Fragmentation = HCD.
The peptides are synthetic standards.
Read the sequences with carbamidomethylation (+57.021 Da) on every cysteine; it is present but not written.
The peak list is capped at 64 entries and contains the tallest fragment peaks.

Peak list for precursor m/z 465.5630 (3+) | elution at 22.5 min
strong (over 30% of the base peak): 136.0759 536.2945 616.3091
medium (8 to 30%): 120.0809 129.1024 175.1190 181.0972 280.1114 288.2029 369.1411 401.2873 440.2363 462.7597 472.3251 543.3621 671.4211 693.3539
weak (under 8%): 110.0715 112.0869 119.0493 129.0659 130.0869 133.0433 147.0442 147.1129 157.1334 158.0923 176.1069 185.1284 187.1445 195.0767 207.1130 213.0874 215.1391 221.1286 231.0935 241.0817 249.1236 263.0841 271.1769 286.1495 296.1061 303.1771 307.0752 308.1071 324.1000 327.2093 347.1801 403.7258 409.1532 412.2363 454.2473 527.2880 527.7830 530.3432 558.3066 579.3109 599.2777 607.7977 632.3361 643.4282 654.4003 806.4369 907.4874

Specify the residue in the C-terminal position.
That is arginine (R).

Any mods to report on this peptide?
No, none.

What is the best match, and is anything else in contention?
* YCFTLNRHQR, probability 99%

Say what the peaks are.
175.1190 = y1, 303.1771 = y2, 440.2363 = y3, 412.2363 = y6 2+, 462.7597 = y7 2+, 536.2945 = y8 2+, 616.3091 = y9 2+, 324.1000 = b2, 158.0923 = y1-NH3, 286.1495 = y2-NH3, 579.3109 = y4-NH3, 693.3539 = y5-NH3, 347.1801 = y5-NH3 2+, 806.4369 = y6-NH3, 403.7258 = y6-NH3 2+, 907.4874 = y7-NH3, 454.2473 = y7-NH3 2+, 527.2880 = y8-H2O 2+, 527.7830 = y8-NH3 2+, 607.7977 = y9-NH3 2+, 296.1061 = a2, 187.1445 = int(TL-CO), 215.1391 = int(TL), 221.1286 = int(FT-CO), 249.1236 = int(FT), 280.1114 = int(CF-CO), 308.1071 = int(CF), 409.1532 = int(CFT), 110.0715 = imm H, 112.0869 = imm R-NH3, 120.0809 = imm F, 133.0433 = imm C(cam), 136.0759 = imm Y

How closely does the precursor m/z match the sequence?
From the calculated m/z, 465.5631, an error of -0.1 ppm follows.